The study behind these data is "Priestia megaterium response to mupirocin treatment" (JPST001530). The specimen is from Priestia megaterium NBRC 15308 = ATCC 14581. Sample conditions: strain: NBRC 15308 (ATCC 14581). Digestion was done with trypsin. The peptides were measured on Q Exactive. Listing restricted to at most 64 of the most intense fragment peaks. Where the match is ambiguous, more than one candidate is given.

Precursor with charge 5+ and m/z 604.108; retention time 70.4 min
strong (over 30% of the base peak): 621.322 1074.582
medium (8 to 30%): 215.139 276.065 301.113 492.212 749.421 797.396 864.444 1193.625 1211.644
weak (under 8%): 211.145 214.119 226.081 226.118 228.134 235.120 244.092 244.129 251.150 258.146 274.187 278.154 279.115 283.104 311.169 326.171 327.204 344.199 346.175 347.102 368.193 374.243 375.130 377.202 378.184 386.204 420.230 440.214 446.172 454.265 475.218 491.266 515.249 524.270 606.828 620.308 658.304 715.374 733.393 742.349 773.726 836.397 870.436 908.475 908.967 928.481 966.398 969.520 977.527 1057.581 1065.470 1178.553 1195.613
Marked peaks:
1074.582  y9+
621.322  y5+
749.421  y6+
301.113  int GEN
1193.625  y10-H2O+
864.444  y7+
215.139  b2+
1211.644  y10+
276.065  int GCD
492.212  int DYNV
326.171  int PID
228.134  int NI
454.265  int PIDK
377.202  y3+
347.102  int AGCD
235.120  int HP
251.150  int IH
977.527  y8+
258.146  y2-H2O+
226.081  int EN-H2O
327.204  int NVI
283.104  int GEN-H2O
244.092  int EN
475.218  int PFTE
346.175  int PFT
244.129  int KD
375.130  int GCDV
524.270  y4+
515.249  b5+
214.119  int NV
311.169  y5++
211.145  int PI
908.475  y15++
Putative peptide: TLGENIAGCDVKDYNVIHPIDKPFTEK
Reliability: probable
Bond coverage: 11 of 26 | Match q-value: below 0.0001 | Source protein: Dihydroxy-acid dehydratase (ilvD, A0A0B6AKN3) | Species: Priestia megaterium